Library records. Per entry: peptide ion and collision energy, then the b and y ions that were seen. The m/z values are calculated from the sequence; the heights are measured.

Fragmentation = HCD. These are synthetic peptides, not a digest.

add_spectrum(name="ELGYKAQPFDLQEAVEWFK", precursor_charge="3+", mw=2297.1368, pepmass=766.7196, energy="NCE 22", x=[147.113, 243.134, 294.181, 300.155, 444.235, 454.729, 463.219, 480.261, 517.769, 518.759, 575.282, 609.303, 631.824, 632.814, 662.351, 695.854, 708.372, 754.875, 760.375, 779.409, 790.409, 795.894, 845.428, 908.451, 909.949, 918.470, 1000.002, 1002.989, 1028.512, 1034.531, 1036.510, 1076.523, 1149.557, 1262.642, 1264.621, 1390.700, 1411.689, 1508.742], int=[15, 18, 21, 4, 6, 2, 3, 29, 3, 18, 36, 45, 21, 5, 5, 18, 43, 55, 29, 75, 50, 19, 8, 100, 8, 5, 3, 5, 44, 6, 54, 3, 40, 13, 26, 1, 2, 3], annotation=["y1", "b2", "y2", "b3", "b8 2+", "y7 2+", "b4", "y3", "b9 2+", "y8 2+", "b10 2+", "y4", "b11 2+", "y10 2+", "b6", "b12 2+", "y5", "y12 2+", "b13 2+", "y6", "b7", "b14 2+", "b15 2+", "y7", "b16 2+", "y15 2+", "y16 2+", "b17 2+", "y17 2+", "b9", "y8", "b18 2+", "b10", "b11", "y10", "b12", "y11", "y12"])

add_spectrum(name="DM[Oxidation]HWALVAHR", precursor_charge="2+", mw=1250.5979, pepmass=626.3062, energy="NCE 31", x=[175.119, 263.070, 312.178, 383.215, 400.129, 482.283, 495.275, 568.793, 586.208, 595.367, 657.245, 666.405, 770.329, 852.484, 869.397, 940.435, 989.543], int=[32, 3, 8, 23, 26, 23, 56, 19, 14, 33, 9, 100, 3, 95, 3, 3, 21], annotation=["y1", "b2", "y2", "y3", "b3", "y4", "y8 2+", "y9 2+", "b4", "y5", "b5", "y6", "b6", "y7", "b7", "b8", "y8"])

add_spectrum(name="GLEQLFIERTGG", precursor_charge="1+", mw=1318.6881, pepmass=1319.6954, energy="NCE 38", x=[171.113, 234.108, 300.155, 390.210, 428.214, 541.298, 632.336, 688.366, 779.405, 1020.547, 1086.594], int=[81, 15, 100, 95, 93, 49, 17, 20, 24, 41, 19], annotation=["b2", "y3", "b3", "y4", "b4", "b5", "y6", "b6", "y7", "y9", "b9"])

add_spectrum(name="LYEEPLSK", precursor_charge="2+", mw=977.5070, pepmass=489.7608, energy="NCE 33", x=[147.113, 234.145, 277.155, 347.229, 406.197, 433.219, 444.282, 573.324, 632.293, 702.367, 865.430], int=[9, 32, 12, 6, 2, 2, 100, 17, 2, 59, 41], annotation=["y1", "y2", "b2", "y3", "b3", "y7 2+", "y4", "y5", "b5", "y6", "y7"])

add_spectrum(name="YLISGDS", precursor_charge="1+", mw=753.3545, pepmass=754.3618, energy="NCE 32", x=[106.050, 221.077, 277.155, 278.098, 365.130, 390.239, 477.271, 478.214, 649.319], int=[2, 10, 100, 4, 17, 8, 5, 11, 2], annotation=["y1", "y2", "b2", "y3", "y4", "b3", "b4", "y5", "b6"])

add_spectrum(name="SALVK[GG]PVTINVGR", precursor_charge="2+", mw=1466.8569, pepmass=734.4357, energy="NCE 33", x=[159.076, 175.119, 232.140, 272.160, 371.229, 445.252, 549.325, 558.336, 598.859, 613.367, 659.383, 758.452, 855.505, 1097.643, 1196.711], int=[3, 1, 1, 24, 6, 2, 14, 2, 2, 6, 5, 3, 100, 22, 5], annotation=["b2", "y1", "y2", "b3", "b4", "y4", "y9 2+", "y5", "y10 2+", "b5", "y6", "y7", "y8", "y9", "y10"])

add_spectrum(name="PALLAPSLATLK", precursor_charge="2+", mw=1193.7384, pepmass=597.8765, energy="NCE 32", x=[147.113, 169.097, 260.197, 282.181, 361.245, 365.229, 395.265, 400.747, 432.282, 466.302, 545.366, 632.398, 729.451, 800.488, 913.572, 1026.656, 1097.693], int=[4, 95, 3, 87, 10, 4, 21, 2, 9, 13, 5, 4, 100, 71, 46, 31, 18], annotation=["y1", "b2", "y2", "b3", "y3", "y7 2+", "b4", "y8 2+", "y4", "b5", "y5", "y6", "y7", "y8", "y9", "y10", "y11"])

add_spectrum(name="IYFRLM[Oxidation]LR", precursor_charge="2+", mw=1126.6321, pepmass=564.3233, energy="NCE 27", x=[175.119, 277.155, 288.203, 426.250, 477.267, 507.781, 548.323, 580.324, 693.408, 840.444, 953.528], int=[100, 75, 13, 13, 6, 14, 38, 27, 11, 20, 39], annotation=["y1", "b2", "y2", "y6 2+", "b7 2+", "y7 2+", "y4", "b4", "b5", "b6", "b7"])

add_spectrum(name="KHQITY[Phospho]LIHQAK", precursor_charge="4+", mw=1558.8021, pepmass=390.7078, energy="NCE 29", x=[133.584, 147.113, 218.150, 242.137, 266.161, 298.679, 346.208, 351.842, 355.221, 394.220, 426.194, 448.227, 476.736, 477.910, 483.267, 527.260, 596.352, 709.436, 952.465, 1077.549], int=[4, 52, 22, 26, 24, 7, 36, 8, 9, 34, 8, 8, 69, 7, 100, 91, 51, 44, 6, 6], annotation=["b2 2+", "y1", "y2", "y4 2+", "b2", "y5 2+", "y3", "y8 3+", "y6 2+", "b3", "b6 2+", "b10 3+", "y7 2+", "y11 3+", "y4", "y8 2+", "y5", "y6", "y7", "b8"])

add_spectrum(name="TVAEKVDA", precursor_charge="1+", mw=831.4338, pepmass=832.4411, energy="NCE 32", x=[201.123, 272.160, 401.203, 432.245, 529.298, 561.288, 628.366, 632.325, 743.393], int=[49, 50, 52, 43, 33, 19, 100, 24, 28], annotation=["b2", "b3", "b4", "y4", "b5", "y5", "b6", "y6", "b7"])

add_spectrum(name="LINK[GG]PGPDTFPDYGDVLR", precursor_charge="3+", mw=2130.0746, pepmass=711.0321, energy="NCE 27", x=[175.119, 227.175, 288.203, 341.218, 387.271, 467.735, 502.298, 525.783, 541.269, 559.320, 583.356, 599.317, 680.409, 697.833, 722.383, 726.344, 737.430, 774.870, 837.410, 895.939, 934.463, 949.510, 952.961, 1050.558, 1081.531, 1182.579, 1197.626, 1548.733], int=[6, 26, 2, 11, 12, 100, 3, 6, 10, 20, 23, 5, 1, 4, 34, 2, 2, 36, 20, 4, 99, 2, 3, 6, 5, 4, 10, 5], annotation=["y1", "b2", "y2", "b3", "y3", "y8 2+", "y4", "b9 2+", "y9 2+", "y5", "b4", "b10 2+", "b5", "y12 2+", "y6", "y13 2+", "b6", "y14 2+", "y7", "y15 2+", "y8", "b8", "y16 2+", "b9", "y9", "y10", "b10", "y14"])